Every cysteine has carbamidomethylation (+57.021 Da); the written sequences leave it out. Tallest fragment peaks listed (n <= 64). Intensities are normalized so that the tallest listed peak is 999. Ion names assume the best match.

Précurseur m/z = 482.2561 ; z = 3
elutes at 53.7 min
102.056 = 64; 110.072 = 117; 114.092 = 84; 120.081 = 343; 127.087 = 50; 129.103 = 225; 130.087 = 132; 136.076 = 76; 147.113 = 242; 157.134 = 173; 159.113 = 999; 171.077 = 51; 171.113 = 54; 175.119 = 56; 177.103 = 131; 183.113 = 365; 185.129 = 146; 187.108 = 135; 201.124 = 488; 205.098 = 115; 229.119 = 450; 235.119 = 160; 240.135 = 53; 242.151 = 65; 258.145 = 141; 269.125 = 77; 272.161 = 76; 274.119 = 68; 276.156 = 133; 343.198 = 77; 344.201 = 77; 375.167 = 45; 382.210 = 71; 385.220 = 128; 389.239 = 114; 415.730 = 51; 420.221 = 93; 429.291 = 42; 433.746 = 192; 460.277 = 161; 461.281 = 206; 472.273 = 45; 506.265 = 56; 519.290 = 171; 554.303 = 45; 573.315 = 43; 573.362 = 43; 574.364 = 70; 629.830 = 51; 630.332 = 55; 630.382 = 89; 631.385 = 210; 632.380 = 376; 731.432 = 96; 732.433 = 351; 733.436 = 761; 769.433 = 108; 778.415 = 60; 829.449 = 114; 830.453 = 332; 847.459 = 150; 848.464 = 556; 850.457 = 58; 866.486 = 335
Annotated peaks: immonium H (110.072), immonium F (120.081), a2 (159.113), y1 (175.119), b2 (187.108), internal VSA-H2O (240.135), internal VSA (258.145), y7^2+ (385.220), y4 (420.221), y8^2+ (433.746), y5 (519.290), y12^2+ (629.830), y12^2+ isotope (630.332), y6 (632.380), y7 (769.433), y8 (866.486)
Top candidate: SVGFSTPHLVSASR
Estimated probability: 0.99
Formula: C63H101N19O20 | Monoisotopic mass: 1443.7470 Da | Bond coverage: 7 of 13 | Taxon: Dicentrarchus labrax | Observed mass: 1443.746 Da | Order taken from the database: S1-V2, G3-T6, S11-S13

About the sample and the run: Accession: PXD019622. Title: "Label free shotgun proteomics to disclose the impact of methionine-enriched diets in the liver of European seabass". Material from Dicentrarchus labrax was analysed. Peptides were generated by digestion with trypsin. Analysis was carried out on Q Exactive.